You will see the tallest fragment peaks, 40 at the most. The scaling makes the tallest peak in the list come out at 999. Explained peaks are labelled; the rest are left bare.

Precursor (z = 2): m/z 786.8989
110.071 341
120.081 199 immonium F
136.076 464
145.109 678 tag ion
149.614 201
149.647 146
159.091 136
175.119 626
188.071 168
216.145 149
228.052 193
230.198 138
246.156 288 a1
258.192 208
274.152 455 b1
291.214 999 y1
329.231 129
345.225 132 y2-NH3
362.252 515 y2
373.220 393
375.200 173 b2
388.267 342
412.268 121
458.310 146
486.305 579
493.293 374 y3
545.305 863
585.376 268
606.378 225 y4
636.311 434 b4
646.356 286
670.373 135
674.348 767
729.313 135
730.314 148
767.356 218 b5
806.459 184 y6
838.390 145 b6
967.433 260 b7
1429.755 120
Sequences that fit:
#1 [iTRAQ4plex]-ETFNMAEIMAK[iTRAQ4plex], 99%
PTMs: an iTRAQ 4-plex tag on the N-terminus and an iTRAQ 4-plex tag on K11; Theoretical neutral mass: 1571.7931 Da; Mass error: -6.3 ppm; Intensity explained: 42%; Protein: Dynein axonemal heavy chain 17 (Dnah17, Q69Z23); Measured neutral mass: 1571.783 Da; Stretches of unproven order: F3-N4

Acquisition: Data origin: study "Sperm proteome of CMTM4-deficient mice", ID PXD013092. Organism(s): Mus musculus. Conditions of this sample: material: sperm; itraq mix: Cmtm4 knockout and wild type. Proteolytic enzyme: trypsin. The instrument was Q Exactive.